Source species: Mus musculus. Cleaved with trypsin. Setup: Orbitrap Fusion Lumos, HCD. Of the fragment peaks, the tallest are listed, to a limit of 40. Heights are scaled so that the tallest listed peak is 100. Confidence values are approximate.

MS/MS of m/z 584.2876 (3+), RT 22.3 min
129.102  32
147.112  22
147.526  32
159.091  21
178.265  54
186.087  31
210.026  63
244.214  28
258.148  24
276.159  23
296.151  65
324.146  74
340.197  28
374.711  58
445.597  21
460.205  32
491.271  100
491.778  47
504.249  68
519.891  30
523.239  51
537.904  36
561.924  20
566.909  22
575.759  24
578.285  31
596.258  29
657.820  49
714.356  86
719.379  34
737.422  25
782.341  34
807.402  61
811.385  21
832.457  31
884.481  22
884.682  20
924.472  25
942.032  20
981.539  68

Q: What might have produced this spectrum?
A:
1) HWIGC[Carbamidomethyl]GAHLSKPMEK [very high, 99%]

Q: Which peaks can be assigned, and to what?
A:
- y1-H2O, 129.10
- y1, 147.11
- immonium W, 159.09
- y2-H2O, 258.15
- y2, 276.16
- a2, 296.15
- b2, 324.15
- b8^2, 460.21
- y4, 504.25
- precursor-H2O^3, 578.29
- y12^2, 657.82
- y13^2, 714.36
- y6, 719.38
- b7, 782.34
- y14^2, 807.40
- y7, 832.46

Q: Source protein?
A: Small ribosomal subunit protein bS16m (Mrps16, Q9CPX7), residues 75 to 89.